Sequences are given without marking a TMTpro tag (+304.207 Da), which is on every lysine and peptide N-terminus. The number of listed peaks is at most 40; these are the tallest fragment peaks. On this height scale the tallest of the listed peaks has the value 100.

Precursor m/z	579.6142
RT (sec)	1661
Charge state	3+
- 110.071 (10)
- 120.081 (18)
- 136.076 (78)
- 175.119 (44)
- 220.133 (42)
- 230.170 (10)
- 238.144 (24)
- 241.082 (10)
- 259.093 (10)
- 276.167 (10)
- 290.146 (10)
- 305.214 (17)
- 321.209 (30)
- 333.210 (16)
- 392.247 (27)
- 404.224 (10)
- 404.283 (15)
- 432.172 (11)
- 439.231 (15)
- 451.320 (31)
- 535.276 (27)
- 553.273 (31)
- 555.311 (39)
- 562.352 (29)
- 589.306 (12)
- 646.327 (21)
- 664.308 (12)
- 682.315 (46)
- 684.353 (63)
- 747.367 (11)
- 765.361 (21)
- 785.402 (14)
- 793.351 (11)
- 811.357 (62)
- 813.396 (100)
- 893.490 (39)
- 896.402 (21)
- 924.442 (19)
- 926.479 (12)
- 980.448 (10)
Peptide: SYEELEENYTR (very high, 99%)
Modifications: only the fixed ones | Elemental formula: C69[13C]7H114N16[15N]2O28 | Theoretical neutral mass: 1735.8225 Da | Intensity explained: 60% | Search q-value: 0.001 | Measured neutral mass: 1735.821 Da | Termini: one end was not made by the enzyme
Matched peaks:
imm Y 136.08
y1 175.12
internal EE-H2O 241.08
internal EE 259.09
y2 276.17
tag ion 305.21
b1 392.25
y3 439.23
y4 553.27
b2 555.31
y5-H2O 664.31
y5 682.32
b3 684.35
a4 785.40
y6-H2O 793.35
y6 811.36
b4 813.40
y7 924.44
b5 926.48

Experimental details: The sample is from Mus musculus. Recorded for this sample: extract: streptavidin-enriched biotinylated proteins; fraction: fraction 2. Peptides were generated by digestion with trypsin. Fragmentation mode: HCD.